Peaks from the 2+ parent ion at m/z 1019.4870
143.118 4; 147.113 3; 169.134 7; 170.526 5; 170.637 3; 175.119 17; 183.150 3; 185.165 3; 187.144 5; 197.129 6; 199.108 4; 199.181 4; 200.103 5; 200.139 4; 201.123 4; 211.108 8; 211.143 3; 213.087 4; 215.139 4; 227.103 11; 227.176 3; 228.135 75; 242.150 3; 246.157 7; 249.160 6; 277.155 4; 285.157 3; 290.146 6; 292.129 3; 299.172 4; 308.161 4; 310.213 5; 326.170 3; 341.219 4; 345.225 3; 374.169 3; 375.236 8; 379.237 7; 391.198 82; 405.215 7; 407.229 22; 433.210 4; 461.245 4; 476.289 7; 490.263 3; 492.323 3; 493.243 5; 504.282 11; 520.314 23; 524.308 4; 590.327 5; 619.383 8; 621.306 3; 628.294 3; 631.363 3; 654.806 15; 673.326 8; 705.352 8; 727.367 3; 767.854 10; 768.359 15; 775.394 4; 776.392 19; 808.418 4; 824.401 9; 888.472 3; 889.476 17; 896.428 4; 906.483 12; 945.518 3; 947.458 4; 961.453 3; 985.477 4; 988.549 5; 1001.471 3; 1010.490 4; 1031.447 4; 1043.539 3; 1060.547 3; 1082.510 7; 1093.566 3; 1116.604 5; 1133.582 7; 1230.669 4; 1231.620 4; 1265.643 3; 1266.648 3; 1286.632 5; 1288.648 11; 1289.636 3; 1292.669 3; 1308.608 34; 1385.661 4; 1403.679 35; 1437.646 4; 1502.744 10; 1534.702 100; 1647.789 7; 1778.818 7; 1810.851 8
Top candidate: VQYLPEPEWQFMDSIR, probable
Chemical formula: C94H136N22O27S
Calculated monoisotopic mass: 2036.9666 Da
Error: -3.5 ppm
Bonds covered: 11 of 15
Observed mass: 2036.959 Da
Matched peaks: 175.119: y1, 375.236: y3, 490.263: y4, 621.306: y5, 896.428: y7, 1082.510: y8, 1308.608: y10, 654.806: y10++, 1437.646: y11, 1534.702: y12, 767.854: y12++, 1647.789: y13, 824.401: y13++, 1810.851: y14, 228.135: b2, 391.198: b3, 504.282: b4, 961.453: y15-NH3++, 211.108: b2-NH3, 374.169: b3-NH3, 200.139: a2, 476.289: a4, 1010.490: p-H2O++, 183.150: int. LP-CO, 199.108: int. PE-CO, 201.123: int. SI, 211.143: int. LP, 227.103: int. PE, 249.160: int. YL-CO, 277.155: int. YL, 292.129: int. QY, 405.215: int. QYL, 768.359: y12++ iso1

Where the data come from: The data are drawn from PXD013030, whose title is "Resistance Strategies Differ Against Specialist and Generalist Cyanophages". Recorded for this sample: organism: Synechococcus; treatment: cyanophage infection. Enzyme used for proteolysis: trypsin. Note that the data were acquired on Q Exactive with HCD fragmentation.